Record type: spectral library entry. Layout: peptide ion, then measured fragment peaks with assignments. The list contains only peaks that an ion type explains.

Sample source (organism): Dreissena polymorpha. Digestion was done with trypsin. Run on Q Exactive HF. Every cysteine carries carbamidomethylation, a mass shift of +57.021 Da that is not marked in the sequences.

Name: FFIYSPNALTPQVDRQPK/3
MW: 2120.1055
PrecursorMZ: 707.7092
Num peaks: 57
147.113 2 y1
157.097 2 int SP-CO
167.081 2 int SP-H2O
184.108 2 int PN-CO
185.091 5 int SP
185.129 2 int AL
212.103 18 int PN
223.107 2 int YS-CO
226.118 2 int PQ
226.155 2 y2-H2O
233.165 7 int FI-CO
244.165 13 y2
249.160 12 int IY-CO
251.102 2 int YS
261.158 2 int FI
267.149 100 a2
277.154 6 int IY
281.125 2 int SPN-H2O
283.140 30 int PNA
295.144 69 b2
299.135 4 int SPN
364.184 2 int IYS
370.172 10 int SPNA
396.224 8 int PNAL
408.227 6 b3
484.271 10 y8++
497.269 5 int PNALT
528.325 18 y4
534.791 2 y9++
596.318 4 int PQVDR
626.851 5 y11++
643.356 7 y5
683.872 5 y12++
723.387 5 y13-H2O++
723.891 5 y13-NH3++
732.402 38 y13++
742.411 6 y6
766.910 2 y14-H2O++
767.409 5 y14-NH3++
775.921 16 y14++
848.448 2 y15-H2O++
857.456 9 y15++
857.952 11 y15++ isotope
870.480 2 y7
913.989 7 y16++
949.512 2 y8-H2O
950.506 6 y8-NH3
967.533 88 y8
1050.579 2 y9-H2O
1051.554 2 y9-NH3
1068.578 41 y9
1163.649 2 y10-H2O
1181.662 21 y10
1252.708 8 y11
1366.740 5 y12
1463.798 7 y13
1550.831 2 y14
Confidence: very high